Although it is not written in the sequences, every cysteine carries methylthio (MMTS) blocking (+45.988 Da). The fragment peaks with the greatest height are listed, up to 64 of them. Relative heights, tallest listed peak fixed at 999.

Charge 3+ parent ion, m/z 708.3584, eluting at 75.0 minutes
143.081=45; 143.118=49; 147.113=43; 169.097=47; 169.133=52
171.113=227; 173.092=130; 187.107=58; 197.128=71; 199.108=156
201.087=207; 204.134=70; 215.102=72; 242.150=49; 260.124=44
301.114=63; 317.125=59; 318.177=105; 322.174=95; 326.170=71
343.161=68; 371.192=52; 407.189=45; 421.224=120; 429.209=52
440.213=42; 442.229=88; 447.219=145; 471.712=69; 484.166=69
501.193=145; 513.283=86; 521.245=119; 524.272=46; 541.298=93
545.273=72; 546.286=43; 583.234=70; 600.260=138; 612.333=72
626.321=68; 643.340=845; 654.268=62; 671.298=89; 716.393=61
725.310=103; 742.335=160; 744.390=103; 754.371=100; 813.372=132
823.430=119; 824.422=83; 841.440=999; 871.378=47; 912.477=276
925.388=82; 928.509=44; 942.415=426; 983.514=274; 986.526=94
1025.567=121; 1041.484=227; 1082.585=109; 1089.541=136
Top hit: AEDNAVAAAEVVAAPTPVENGK
Chance of being right: 0.99
Mass error: -0.4 ppm; Matched intensity: 81%; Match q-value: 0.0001; Order not shown by the fragments: A1-E2, D3-A5
Ions assigned:
841.440 y8
643.340 y6
942.415 b10
912.477 y9
983.514 y10
1041.484 b11
171.113 int. AV
201.087 b2
742.335 b8
199.108 int. PT
501.193 b5
447.219 y4
600.260 b6
813.372 b9
173.092 a2
421.224 y8(2+)
823.430 y8-18
1082.585 y11
318.177 y3
725.310 b8-17
744.390 y7
322.174 y6(2+)
671.298 b7
925.388 b10-17
197.128 int. PV
326.170 int. PVE
583.234 b6-17
204.134 y2
484.166 b5-17
343.161 int. VEN
301.114 int. DNA
654.268 b7-17
187.107 y2-17
169.133 int. PV-28
429.209 y4-18
371.192 int. AAEV
143.118 int. AV-28
242.150 int. AVA
169.097 int. AP
524.272 int. PTPVE
143.081 int. AA
147.113 y1
546.286 y5
440.213 int. PVEN

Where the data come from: organism=Marchantia polymorpha. Enzyme: trypsin. Acquisition details: instrument Orbitrap Exploris 480, fragmentation HCD.